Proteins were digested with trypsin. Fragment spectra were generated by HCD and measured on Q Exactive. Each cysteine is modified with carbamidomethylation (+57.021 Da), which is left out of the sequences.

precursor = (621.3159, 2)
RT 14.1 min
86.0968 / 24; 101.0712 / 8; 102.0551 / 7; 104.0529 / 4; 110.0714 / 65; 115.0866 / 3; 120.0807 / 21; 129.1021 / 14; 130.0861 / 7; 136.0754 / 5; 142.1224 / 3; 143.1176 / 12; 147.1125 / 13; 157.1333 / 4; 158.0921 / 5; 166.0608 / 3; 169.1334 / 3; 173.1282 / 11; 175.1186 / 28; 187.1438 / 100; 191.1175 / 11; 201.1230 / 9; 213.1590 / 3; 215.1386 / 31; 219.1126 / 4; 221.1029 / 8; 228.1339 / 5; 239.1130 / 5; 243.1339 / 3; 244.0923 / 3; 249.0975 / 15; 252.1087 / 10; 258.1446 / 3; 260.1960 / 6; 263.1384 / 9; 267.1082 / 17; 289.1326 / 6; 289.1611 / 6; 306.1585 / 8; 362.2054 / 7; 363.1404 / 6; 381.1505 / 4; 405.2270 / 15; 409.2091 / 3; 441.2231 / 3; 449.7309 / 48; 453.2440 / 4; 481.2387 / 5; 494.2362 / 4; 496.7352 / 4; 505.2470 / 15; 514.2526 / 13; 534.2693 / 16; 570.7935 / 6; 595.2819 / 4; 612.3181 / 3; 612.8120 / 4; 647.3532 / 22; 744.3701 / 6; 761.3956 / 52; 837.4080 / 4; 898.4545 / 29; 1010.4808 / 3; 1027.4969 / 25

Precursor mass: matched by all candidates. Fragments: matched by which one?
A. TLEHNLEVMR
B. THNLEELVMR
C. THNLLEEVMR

Choice A, TLEHNLEVMR. Matched b and y fragment ions: 15 for A, 9 for B and 7 for C.

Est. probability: 0.99
Labelled peaks: 86.0968 = imm. L/I, 102.0551 = imm. E, 104.0529 = imm. M, 110.0714 = imm. H, 158.0921 = y1-NH3, 175.1186 = y1, 187.1438 = a2, 215.1386 = b2, 228.1339 = int(NL), 239.1130 = int(EH-CO), 243.1339 = int(LE), 249.0975 = int(EH-H2O), 252.1087 = int(HN), 267.1082 = int(EH), 289.1326 = y2-NH3, 306.1585 = y2, 363.1404 = int(EHN-H2O), 381.1505 = int(EHN), 405.2270 = y3, 449.7309 = y7^2, 453.2440 = a4, 481.2387 = b4, 494.2362 = int(LEHN), 505.2470 = y8-H2O^2, 514.2526 = y8^2, 534.2693 = y4, 570.7935 = y9^2, 595.2819 = b5, 612.3181 = precursor-H2O^2, 647.3532 = y5, 744.3701 = y6-NH3, 761.3956 = y6, 837.4080 = b7, 898.4545 = y7, 1027.4969 = y8